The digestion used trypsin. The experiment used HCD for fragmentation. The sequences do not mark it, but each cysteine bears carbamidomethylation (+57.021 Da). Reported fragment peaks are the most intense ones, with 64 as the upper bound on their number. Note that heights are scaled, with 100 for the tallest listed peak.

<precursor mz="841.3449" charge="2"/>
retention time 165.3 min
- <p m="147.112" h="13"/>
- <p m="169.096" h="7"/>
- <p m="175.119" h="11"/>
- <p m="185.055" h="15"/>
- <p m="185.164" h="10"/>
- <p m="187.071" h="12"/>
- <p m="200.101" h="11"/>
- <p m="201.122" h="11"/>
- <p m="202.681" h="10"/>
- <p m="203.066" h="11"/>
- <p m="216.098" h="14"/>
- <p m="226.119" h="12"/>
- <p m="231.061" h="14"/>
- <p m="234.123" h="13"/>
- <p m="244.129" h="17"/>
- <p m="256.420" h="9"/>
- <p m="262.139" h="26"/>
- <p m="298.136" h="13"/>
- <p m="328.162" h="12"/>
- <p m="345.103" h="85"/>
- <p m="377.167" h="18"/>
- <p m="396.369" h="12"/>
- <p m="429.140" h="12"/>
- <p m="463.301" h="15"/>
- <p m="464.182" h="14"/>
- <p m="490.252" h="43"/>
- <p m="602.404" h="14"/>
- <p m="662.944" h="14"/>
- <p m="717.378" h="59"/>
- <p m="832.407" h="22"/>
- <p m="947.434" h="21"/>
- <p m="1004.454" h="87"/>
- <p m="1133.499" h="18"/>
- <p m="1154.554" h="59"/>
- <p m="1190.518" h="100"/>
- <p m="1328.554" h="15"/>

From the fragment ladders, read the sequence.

Since the precursor at m/z 841.3449 has charge 2+, its neutral mass is 1680.675 Da.

From a start of water plus a proton (19.018), the y ions read from the C-terminal end:
y1 147.112: +128.094 = K
y2 262.139: +115.027 = D
y3 377.167: +115.028 = D
y4 490.252: +113.085 = L/I
y? 717.378: +227.126 = perhaps A + R, or L/I + N, or Q + V (order unknown)
y? 832.407: +115.029 = D
y? 947.434: +115.027 = tentatively D
y? 1004.454: +57.020 = G
y? 1133.499: +129.045 = E
y? 1190.518: +57.019 = G
Between the last y ion and the whole peptide (MH+): 491.16 = an unresolved gap

b series, read from the N-terminus, beginning at a proton (1.007):
b2 231.061: +230.054 = tentatively D + D
b3 345.103: +114.042 = N

Across the two ladders, b 345.103 to the complement of y 1190.518: 147.07 = F

So far the sequence reads [gap 230.054]NFGEG[gap 115.027]D[gap 227.126]LDDK, with masses in place of the unread parts. Each L may be isoleucine.

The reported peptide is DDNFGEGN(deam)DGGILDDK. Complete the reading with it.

230.054 = DD (calculated 230.054)
115.027 = N(deam) (calculated 115.027)
227.126 = GGI (calculated 227.127)
The whole peptide comes to 1680.675 Da, against 1680.675 measured.

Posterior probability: 0.99
Peak identities: [(147.112, "y1"), (262.139, "y2"), (377.167, "y3"), (490.252, "y4"), (717.378, "y7"), (832.407, "y8"), (947.434, "y9"), (1004.454, "y10"), (1133.499, "y11"), (1190.518, "y12"), (231.061, "b2"), (345.103, "b3"), (244.129, "y2-H2O"), (203.066, "a2"), (187.071, "int GE")]